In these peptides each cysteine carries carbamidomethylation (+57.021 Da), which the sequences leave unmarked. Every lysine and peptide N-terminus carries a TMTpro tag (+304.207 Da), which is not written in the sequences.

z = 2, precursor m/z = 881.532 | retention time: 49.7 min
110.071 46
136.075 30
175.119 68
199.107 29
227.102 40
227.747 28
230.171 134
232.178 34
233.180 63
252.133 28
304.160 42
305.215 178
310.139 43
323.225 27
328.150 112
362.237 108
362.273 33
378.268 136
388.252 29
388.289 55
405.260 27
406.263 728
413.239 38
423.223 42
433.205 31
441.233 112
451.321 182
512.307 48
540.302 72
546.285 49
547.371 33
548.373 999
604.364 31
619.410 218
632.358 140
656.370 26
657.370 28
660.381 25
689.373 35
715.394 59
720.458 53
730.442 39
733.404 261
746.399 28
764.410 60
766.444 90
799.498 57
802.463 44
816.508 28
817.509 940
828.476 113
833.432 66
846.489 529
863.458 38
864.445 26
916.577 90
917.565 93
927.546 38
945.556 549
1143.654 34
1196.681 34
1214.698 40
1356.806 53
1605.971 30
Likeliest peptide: TPETLVPTAPK
Est. probability: 99%
Share of listed intensity explained: 79%
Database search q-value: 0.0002
Stretches of unproven order: P2-E3
Fragment ions: [(199.107, "PT internal"), (227.102, "PE internal"), (305.215, "whole tag"), (310.139, "PET-H2O internal"), (328.150, "PET internal"), (378.268, "a1"), (406.263, "b1"), (441.233, "PETL internal"), (451.321, "y1"), (540.302, "PETLV internal"), (548.373, "y2"), (604.364, "a3"), (619.410, "y3"), (632.358, "b3"), (715.394, "b4-H2O"), (720.458, "y4"), (733.404, "b4"), (799.498, "y5-H2O"), (817.509, "y5"), (828.476, "b5-H2O"), (846.489, "b5"), (916.577, "y6"), (917.565, "a6"), (927.546, "b6-H2O"), (945.556, "b6"), (1143.654, "b8"), (1196.681, "b9-H2O"), (1214.698, "b9"), (1356.806, "y10")]

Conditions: Source organism: Homo sapiens. Digestion: trypsin. Frag. method: HCD.